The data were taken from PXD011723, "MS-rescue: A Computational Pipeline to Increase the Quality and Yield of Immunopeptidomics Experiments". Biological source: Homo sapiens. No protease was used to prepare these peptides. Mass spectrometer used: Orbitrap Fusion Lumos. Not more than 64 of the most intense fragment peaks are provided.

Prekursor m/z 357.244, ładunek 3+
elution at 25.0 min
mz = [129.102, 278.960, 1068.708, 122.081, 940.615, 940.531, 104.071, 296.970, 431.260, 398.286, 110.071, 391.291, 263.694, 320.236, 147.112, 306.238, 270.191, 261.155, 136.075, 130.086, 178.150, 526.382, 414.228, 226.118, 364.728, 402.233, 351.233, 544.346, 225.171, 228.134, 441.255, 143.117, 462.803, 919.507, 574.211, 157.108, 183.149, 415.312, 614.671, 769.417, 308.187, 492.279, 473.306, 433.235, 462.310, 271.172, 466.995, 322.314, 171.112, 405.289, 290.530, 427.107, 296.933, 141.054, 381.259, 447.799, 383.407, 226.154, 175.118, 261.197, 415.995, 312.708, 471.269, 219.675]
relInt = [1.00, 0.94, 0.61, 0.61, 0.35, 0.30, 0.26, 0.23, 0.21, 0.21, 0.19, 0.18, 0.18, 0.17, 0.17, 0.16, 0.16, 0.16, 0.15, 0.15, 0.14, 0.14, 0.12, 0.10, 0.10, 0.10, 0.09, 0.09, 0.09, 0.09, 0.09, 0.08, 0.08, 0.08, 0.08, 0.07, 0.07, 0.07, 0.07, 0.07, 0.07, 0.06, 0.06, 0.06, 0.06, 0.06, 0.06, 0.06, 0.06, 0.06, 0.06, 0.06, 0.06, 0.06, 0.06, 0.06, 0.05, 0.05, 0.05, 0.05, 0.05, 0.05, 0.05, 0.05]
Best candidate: RLKKLGINK (0.99)
Mods: none; Elemental formula: C48H92N16O11; Theoretical neutral mass: 1068.7131 Da; Intensity explained: 29%; Bond coverage: 6 of 8; Precursor neutral mass: 1068.710 Da; Stretches of unproven order: R1-L2, G6-I7
Peak labels:
147.112	y1
261.155	y2
431.260	y4
544.346	y5
270.191	b2
398.286	b3
526.382	b4
263.694	b4++
320.236	b5++
405.289	b7++
462.310	b8++
129.102	y1-H2O
130.086	y1-NH3
381.259	b3-NH3